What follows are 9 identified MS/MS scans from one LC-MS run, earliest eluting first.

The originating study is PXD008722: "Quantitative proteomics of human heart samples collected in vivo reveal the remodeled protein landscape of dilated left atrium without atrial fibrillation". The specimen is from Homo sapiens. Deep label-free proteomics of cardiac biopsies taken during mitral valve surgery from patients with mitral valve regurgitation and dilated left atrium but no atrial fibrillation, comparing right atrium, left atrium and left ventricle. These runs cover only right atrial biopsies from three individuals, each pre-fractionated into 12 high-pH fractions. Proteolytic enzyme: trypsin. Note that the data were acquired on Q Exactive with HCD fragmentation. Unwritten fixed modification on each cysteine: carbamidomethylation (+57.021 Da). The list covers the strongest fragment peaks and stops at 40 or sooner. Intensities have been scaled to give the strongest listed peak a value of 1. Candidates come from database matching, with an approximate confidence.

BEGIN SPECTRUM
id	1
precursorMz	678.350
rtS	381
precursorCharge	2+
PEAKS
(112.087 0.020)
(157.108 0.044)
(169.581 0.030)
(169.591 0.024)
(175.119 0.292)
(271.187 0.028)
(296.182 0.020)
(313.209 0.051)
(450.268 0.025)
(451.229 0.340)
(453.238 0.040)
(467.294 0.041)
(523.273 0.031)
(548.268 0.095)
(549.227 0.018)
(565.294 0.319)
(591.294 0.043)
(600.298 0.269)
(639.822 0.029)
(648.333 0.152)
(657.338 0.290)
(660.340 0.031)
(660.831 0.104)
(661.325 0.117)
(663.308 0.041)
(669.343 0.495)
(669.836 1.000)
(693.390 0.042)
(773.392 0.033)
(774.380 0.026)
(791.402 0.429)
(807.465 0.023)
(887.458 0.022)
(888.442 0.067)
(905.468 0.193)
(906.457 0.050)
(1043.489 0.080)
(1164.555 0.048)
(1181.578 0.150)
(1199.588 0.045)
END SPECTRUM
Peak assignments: precursor-NH3^2+ (669.836) | precursor-H2O^2+ (669.343) | y6 (791.402) | y3 (451.229) | b4 (565.294) | y1 (175.119) | y9^2+ (600.298) | b7 (905.468) | b9 (1181.578) | b4-NH3 (548.268) | y8 (1043.489) | b7-NH3 (888.442) | b2 (313.209) | b9-NH3 (1164.555) | y9 (1199.588) | y1-H2O (157.108) | b9^2+ (591.294) | b5 (693.390) | y5 (663.308) | b7^2+ (453.238) | y6-H2O (773.392) | y6-NH3 (774.380) | b3 (450.268) | b7-H2O (887.458) | b2-NH3 (296.182) | imm R-NH3 (112.087) | y4-NH3 (549.227)
Leading candidate: RRHDKPDFER
Match confidence: firm

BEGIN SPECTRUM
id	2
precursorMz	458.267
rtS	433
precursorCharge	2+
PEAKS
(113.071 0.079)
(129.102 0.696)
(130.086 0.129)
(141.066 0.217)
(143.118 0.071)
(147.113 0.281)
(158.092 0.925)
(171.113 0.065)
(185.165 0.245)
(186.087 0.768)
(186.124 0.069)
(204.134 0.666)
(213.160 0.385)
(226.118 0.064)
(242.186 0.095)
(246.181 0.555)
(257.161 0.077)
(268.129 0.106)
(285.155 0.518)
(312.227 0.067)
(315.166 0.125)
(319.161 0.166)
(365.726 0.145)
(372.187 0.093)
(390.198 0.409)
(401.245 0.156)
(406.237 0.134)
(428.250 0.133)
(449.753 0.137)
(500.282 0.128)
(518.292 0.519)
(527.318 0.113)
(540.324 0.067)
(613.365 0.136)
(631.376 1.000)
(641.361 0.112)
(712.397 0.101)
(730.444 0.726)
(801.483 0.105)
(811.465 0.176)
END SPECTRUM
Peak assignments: y6 (631.376) | a2 (158.092) | b2 (186.087) | y7 (730.444) | y1-H2O (129.102) | y2 (204.134) | y5 (518.292) | b3 (285.155) | y4 (390.198) | internal-VI (213.160) | y1 (147.113) | internal-VI-CO (185.165) | y3 (319.161) | y8^2+ (401.245) | y7^2+ (365.726) | precursor-NH3^2+ (449.753) | y6-H2O (613.365) | internal-IKAD (428.250) | y1-NH3 (130.086) | y5-H2O (500.282) | internal-KAD (315.166) | b3-NH3 (268.129) | y8 (801.483) | b7 (712.397) | internal-IK (242.186) | y4-H2O (372.187) | a3 (257.161) | internal-AV-CO (143.118) | y2-H2O (186.124) | internal-AV (171.113)
Leading candidate: NAVIKADGK
Match confidence: firm

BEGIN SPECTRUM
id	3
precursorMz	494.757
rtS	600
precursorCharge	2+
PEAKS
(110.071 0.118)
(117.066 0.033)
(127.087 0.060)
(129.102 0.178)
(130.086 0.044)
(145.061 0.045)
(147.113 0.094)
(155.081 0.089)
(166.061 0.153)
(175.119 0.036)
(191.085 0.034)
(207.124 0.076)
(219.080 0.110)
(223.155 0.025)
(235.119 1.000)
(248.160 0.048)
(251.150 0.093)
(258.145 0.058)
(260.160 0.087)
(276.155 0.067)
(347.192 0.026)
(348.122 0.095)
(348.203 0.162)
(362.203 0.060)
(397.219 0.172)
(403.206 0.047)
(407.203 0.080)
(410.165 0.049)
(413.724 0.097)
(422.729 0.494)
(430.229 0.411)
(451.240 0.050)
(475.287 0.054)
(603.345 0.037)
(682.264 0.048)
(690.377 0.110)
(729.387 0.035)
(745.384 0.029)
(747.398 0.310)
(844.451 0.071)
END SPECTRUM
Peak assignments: y8^2+ (422.729) | y7 (747.398) | y1-H2O (129.102) | y6 (690.377) | y8-H2O^2+ (413.724) | y1 (147.113) | y8 (844.451) | y3 (362.203) | y4 (475.287) | y9^2+ (451.240) | y2 (248.160) | b2 (145.061) | y1-NH3 (130.086) | y5 (603.345) | y7-H2O (729.387) | a2 (117.066)
Leading candidate: SGPGSQLNTK
Match confidence: firm

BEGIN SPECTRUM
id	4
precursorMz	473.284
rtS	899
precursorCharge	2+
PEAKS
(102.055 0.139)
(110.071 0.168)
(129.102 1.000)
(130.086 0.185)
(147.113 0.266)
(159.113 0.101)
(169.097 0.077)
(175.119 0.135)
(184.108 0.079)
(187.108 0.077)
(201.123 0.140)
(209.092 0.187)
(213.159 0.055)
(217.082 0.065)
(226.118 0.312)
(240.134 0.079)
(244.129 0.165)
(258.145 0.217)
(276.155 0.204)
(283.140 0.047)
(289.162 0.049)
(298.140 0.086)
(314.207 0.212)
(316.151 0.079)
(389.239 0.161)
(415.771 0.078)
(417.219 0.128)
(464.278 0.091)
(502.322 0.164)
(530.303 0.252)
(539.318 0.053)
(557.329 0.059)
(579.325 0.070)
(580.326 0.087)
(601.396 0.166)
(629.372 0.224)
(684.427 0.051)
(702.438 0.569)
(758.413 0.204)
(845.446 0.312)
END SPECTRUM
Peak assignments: y1-H2O (129.102) | y6 (702.438) | b2-H2O (226.118) | y1 (147.113) | y2-H2O (258.145) | internal-TVL (314.207) | y2 (276.155) | y1-NH3 (130.086) | y5 (601.396) | b2 (244.129) | y4 (502.322) | y3 (389.239) | internal-TV (201.123) | imm E (102.055) | precursor-H2O^2+ (464.278) | y7^2+ (415.771) | b5 (557.329) | internal-VL (213.159) | b5-H2O (539.318) | y6-H2O (684.427)
Leading candidate: DKTVLIEK
Match confidence: firm

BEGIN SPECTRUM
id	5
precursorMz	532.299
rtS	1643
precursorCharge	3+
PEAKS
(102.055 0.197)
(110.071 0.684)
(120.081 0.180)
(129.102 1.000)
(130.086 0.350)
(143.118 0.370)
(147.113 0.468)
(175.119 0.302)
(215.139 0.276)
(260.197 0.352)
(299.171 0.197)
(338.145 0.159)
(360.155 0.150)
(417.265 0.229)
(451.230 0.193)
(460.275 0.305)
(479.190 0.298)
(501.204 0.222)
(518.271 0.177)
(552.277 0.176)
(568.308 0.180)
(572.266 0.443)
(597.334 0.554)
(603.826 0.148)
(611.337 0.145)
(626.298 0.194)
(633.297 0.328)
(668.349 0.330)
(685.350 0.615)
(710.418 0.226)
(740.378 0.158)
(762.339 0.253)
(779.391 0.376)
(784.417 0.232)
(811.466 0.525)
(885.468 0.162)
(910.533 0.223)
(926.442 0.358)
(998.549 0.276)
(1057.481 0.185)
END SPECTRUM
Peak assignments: y1-H2O (129.102) | imm H (110.071) | b6 (685.350) | y5 (597.334) | y7 (811.466) | y1 (147.113) | b5 (572.266) | y2 (260.197) | y1-NH3 (130.086) | b12^2+ (668.349) | y4 (460.275) | b9 (998.549) | internal-TL (215.139) | b7 (784.417) | y6 (710.418) | y8 (910.533) | y5^2+ (299.171) | imm E (102.055) | internal-LHAE (451.230) | b10^2+ (568.308) | b8 (885.468) | internal-HAE (338.145) | b11^2+ (603.826)
Leading candidate: KGQEEIVTLHAEIK
Match confidence: firm

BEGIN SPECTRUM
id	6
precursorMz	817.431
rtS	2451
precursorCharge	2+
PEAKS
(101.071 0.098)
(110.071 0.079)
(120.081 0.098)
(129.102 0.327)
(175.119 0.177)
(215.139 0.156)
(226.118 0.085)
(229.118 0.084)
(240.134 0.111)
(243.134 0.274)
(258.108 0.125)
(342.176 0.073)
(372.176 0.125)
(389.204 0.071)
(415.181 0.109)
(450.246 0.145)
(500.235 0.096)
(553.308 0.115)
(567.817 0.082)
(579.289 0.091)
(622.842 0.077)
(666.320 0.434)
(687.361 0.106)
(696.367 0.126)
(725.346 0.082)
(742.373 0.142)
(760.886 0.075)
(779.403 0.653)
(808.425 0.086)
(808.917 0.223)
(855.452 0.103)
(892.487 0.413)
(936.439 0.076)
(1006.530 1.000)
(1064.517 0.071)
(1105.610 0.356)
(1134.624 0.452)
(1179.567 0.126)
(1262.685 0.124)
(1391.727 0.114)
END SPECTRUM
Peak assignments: y8 (1006.530) | y6 (779.403) | y9 (1134.624) | y5 (666.320) | y7 (892.487) | b2 (243.134) | precursor-NH3^2+ (808.917) | y1 (175.119) | a2 (215.139) | y3 (450.246) | b6 (742.373) | y11^2+ (696.367) | b3 (372.176) | internal-EQ (258.108) | y10 (1262.685) | y11 (1391.727) | y11-H2O^2+ (687.361) | b7 (855.452) | imm Q (101.071) | imm F (120.081) | b4 (500.235) | y4 (579.289) | precursor-H2O^2+ (808.425) | y9^2+ (567.817) | b6-NH3 (725.346) | y10-H2O^2+ (622.842) | y12^2+ (760.886)
Leading candidate: LEEQKNILSEFQR
Match confidence: firm

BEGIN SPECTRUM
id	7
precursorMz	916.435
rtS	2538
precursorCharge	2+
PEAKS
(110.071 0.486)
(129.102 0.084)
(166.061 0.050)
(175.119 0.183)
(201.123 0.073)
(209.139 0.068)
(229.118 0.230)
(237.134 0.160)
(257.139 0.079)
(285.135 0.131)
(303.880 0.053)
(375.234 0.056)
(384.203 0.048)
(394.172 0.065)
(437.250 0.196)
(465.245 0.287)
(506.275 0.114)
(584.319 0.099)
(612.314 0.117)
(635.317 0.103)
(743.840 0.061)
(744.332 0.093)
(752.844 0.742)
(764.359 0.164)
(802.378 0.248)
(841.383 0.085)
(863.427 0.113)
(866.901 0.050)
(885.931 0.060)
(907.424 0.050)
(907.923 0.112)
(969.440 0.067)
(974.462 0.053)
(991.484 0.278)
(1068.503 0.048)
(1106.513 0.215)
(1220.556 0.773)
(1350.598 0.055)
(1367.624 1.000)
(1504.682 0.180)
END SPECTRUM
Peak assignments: y11 (1367.624) | y10 (1220.556) | y12^2+ (752.844) | imm H (110.071) | b4 (465.245) | y8 (991.484) | y13^2+ (802.378) | b2 (229.118) | y9 (1106.513) | a4 (437.250) | y1 (175.119) | y12 (1504.682) | y6 (764.359) | internal-VH (237.134) | internal-HF (285.135) | b5 (612.314) | y4 (506.275) | y7 (863.427) | precursor-NH3^2+ (907.923) | y5 (635.317) | a5 (584.319) | y12-NH3^2+ (744.332) | b7 (841.383) | internal-HF-CO (257.139) | a2 (201.123) | internal-VH-CO (209.139) | b8 (969.440) | y12-H2O^2+ (743.840) | y3 (375.234) | y11-NH3 (1350.598) | y8-NH3 (974.462) | precursor-H2O^2+ (907.424) | y14^2+ (866.901) | b9 (1068.503) | internal-VHF (384.203)
Leading candidate: VEVHFNDQVEEMSIR
Match confidence: firm

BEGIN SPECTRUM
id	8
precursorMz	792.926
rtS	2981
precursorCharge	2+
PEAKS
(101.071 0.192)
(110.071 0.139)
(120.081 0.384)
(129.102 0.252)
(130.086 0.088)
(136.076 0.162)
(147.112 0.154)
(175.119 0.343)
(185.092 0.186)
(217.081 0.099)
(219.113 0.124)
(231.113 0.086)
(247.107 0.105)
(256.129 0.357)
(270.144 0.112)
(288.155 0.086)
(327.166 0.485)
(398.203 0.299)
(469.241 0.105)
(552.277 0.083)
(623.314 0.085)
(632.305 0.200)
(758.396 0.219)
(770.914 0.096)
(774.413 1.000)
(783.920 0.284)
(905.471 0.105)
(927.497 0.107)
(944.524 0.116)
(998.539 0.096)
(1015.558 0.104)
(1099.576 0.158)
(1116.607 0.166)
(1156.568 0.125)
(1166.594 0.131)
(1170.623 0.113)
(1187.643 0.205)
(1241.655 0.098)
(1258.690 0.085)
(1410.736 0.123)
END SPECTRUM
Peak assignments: b4 (327.166) | b3 (256.129) | y1 (175.119) | b5 (398.203) | precursor-H2O^2+ (783.920) | y12 (1187.643) | b2 (185.092) | y11 (1116.607) | y11-NH3 (1099.576) | b16 (1410.736) | y9 (944.524) | y12-NH3 (1170.623) | y9-NH3 (927.497) | b6 (469.241) | y10 (1015.558) | y13-NH3 (1241.655) | y10-NH3 (998.539) | b8-H2O (623.314) | y13 (1258.690) | b7-H2O (552.277)
Leading candidate: [Acetyl]-AAAAAATAAAAASIRER
Match confidence: firm

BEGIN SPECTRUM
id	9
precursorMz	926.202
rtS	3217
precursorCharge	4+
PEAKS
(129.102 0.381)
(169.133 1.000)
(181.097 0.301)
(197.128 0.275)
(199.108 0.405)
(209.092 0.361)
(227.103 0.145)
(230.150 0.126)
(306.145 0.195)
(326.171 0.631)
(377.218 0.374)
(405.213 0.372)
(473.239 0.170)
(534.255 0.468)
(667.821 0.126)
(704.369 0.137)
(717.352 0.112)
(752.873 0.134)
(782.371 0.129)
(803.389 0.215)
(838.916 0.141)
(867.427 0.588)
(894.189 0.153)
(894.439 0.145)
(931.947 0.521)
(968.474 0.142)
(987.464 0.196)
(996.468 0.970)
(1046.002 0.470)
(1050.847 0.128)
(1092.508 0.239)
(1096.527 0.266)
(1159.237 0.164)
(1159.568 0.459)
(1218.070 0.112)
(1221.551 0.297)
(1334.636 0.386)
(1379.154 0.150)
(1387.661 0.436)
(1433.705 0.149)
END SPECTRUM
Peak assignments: internal-PV-CO (169.133) | y18^2+ (996.468) | internal-PVE (326.171) | y16^2+ (867.427) | y17^2+ (931.947) | y19^2+ (1046.002) | b5-H2O (534.255) | y31^3+ 13C (1159.568) | y25^2+ (1387.661) | a2 (199.108) | y11 (1334.636) | y1-H2O (129.102) | internal-FTK (377.218) | b4-H2O (405.213) | b2-H2O (209.092) | y10 (1221.551) | internal-PV (197.128) | y20^2+ (1096.527) | y9 (1092.508) | y18-H2O^2+ (987.464) | b3-H2O (306.145) | internal-PVEF (473.239) | y31^3+ (1159.237) | y25-NH3^2+ (1379.154) | y12 (1433.705) | b2 (227.103) | y15^2+ (838.916) | y6 (704.369) | y13^2+ (752.873) | b7-H2O (782.371) | y28^3+ (1050.847) | y11^2+ (667.821) | internal-TK (230.150) | y12^2+ (717.352) | y22^2+ (1218.070)
Leading candidate: EPPVEFTKPLEDQTVEEGATAVLECEVSRENAK
Match confidence: firm